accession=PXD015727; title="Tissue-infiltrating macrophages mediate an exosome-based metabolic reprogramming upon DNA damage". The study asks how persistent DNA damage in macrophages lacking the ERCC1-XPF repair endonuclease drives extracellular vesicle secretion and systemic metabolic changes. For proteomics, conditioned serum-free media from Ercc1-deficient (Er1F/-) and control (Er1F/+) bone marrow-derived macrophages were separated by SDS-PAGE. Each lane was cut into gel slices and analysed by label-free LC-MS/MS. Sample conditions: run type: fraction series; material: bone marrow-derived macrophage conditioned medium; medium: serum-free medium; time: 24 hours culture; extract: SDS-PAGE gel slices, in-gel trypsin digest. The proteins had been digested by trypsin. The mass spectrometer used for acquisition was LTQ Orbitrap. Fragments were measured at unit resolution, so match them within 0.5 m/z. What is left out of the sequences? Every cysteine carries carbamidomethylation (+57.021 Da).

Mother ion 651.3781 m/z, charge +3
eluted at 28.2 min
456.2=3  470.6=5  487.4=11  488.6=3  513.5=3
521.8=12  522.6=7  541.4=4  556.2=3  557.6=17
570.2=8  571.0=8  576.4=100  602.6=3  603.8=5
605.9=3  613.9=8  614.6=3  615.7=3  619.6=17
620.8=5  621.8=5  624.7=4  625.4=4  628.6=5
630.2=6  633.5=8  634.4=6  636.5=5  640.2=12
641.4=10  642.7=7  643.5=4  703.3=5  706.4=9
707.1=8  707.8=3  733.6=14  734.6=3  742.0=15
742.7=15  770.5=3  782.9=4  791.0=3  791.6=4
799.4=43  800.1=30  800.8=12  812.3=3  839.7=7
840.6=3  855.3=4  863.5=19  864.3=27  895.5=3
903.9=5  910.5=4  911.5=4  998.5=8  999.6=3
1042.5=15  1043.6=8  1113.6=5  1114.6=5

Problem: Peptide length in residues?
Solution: A total of 18 residues.

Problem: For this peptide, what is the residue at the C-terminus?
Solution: K, lysine.

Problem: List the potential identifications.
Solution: LIKDALGKAPNQTDVLQK (99%)

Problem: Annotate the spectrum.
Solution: 487.4: y4+, 703.3: y6+, 1042.5: y9+, 521.8: y9++, 1113.6: y10+, 557.6: y10++, 706.4: y13++, 742.0: y14++, 799.4: y15++, 863.5: y16++, 576.4: y16+++, 613.9: y17+++, 541.4: b5+, 910.5: b9+, 733.6: b14++, 1043.6: y9+ 13C

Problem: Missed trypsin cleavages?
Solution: Yes: after K3 and K8 (2 in all).

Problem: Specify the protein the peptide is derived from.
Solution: Interferon-induced protein with tetratricopeptide repeats 3 (Ifit3, Q64345), residues 229 to 246; it is shared, with other genes numbering 1.

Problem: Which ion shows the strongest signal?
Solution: Assignment for m/z 576.4: y16+++, i.e. the last 16 residues (KDALGKAPNQTDVLQK), charge 3+.

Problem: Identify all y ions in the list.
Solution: y4, y6, y9, y10, y13, y14, y15, y16 and y17.